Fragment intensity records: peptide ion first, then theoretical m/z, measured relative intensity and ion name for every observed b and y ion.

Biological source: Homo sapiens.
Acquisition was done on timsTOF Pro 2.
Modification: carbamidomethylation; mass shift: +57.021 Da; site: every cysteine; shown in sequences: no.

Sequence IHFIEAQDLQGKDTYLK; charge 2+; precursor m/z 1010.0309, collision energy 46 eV
251.150 330 <b2>
398.219 825 <b3>
423.260 1000 <y3>
511.303 217 <b4>
524.308 897 <y4>
639.335 351 <y5>
640.345 474 <b5>
711.382 835 <b6>
767.430 516 <y6>
824.451 557 <y7>
839.441 144 <b7>
952.510 381 <y8>
954.468 217 <b8>
1065.594 134 <y9>
1067.552 247 <b9>
1180.621 113 <y10>
1195.611 587 <b10>
1252.632 258 <b11>
1308.679 103 <y11>
1379.717 206 <y12>
1380.727 443 <b12>
1495.754 454 <b13>
1508.759 649 <y13>
1621.843 474 <y14>

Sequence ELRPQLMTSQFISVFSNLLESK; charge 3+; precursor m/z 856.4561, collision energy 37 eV
476.271 420 <y4>
589.356 148 <y5>
592.808 773 <b10^2+>
618.845 1000 <y11^2+>
666.342 284 <b11^2+>
703.398 352 <y6>
722.884 773 <b12^2+>
737.430 466 <b6>
766.401 273 <b13^2+>
790.430 511 <y7>
937.499 466 <y8>
969.519 693 <b8>
1036.540 307 <y18^2+>
1036.567 125 <y9>
1056.551 284 <b9>
1123.599 114 <y10>
1184.609 261 <b10>
1236.683 466 <y11>

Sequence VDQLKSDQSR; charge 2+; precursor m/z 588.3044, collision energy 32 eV
343.161 465 <b3>
390.210 242 <y3>
456.245 318 <b4>
505.237 153 <y4>
592.269 1000 <y5>
720.363 580 <y6>
786.399 357 <b7>
833.448 185 <y7>
961.506 64 <y8>
1076.533 76 <y9>

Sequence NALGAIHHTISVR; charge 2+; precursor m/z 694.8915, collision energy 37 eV
299.171 1000 <b3>
356.193 804 <b4>
361.219 938 <y3>
427.230 639 <b5>
474.303 619 <y4>
540.314 454 <b6>
575.351 392 <y5>
677.373 340 <b7>
712.410 691 <y6>
814.432 516 <b8>
849.469 546 <y7>
962.553 732 <y8>
1033.590 536 <y9>
1090.612 670 <y10>
1203.696 423 <y11>
1274.733 464 <y12>

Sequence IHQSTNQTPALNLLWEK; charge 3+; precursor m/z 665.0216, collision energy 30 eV
251.150 403 <b2>
276.155 84 <y2>
379.209 437 <b3>
405.199 420 <b7^2+>
455.723 1000 <b8^2+>
458.269 504 <y7^2+>
462.235 580 <y3>
466.241 168 <b4>
493.787 992 <y8^2+>
504.249 580 <b9^2+>
539.767 403 <b10^2+>
542.313 622 <y9^2+>
567.289 403 <b5>
575.319 269 <y4>
681.331 655 <b6>
688.403 177 <y5>
709.873 437 <b13^2+>
802.446 92 <y6>
809.390 286 <b7>
910.438 370 <b8>
915.530 302 <y7>
986.567 193 <y8>
1078.528 202 <b10>
1083.620 571 <y9>
1184.667 84 <y10>
1531.823 336 <b14>

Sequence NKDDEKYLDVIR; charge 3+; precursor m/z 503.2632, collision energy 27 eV
243.145 474 <b2>
387.271 395 <y3>
453.774 360 <y7^2+>
473.199 114 <b4>
502.298 1000 <y4>
518.295 175 <y8^2+>
575.809 298 <y9^2+>
602.242 342 <b5>
615.382 491 <y5>
633.322 184 <y10^2+>
778.446 518 <y6>
1150.610 202 <y9>

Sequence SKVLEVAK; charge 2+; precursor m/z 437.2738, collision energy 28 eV
216.134 154 <b2>
218.150 125 <y2>
315.203 411 <b3>
317.218 409 <y3>
428.287 58 <b4>
446.261 190 <y4>
557.329 269 <b5>
559.345 711 <y5>
656.398 108 <b6>
658.413 1000 <y6>
727.435 26 <b7>
786.508 50 <y7>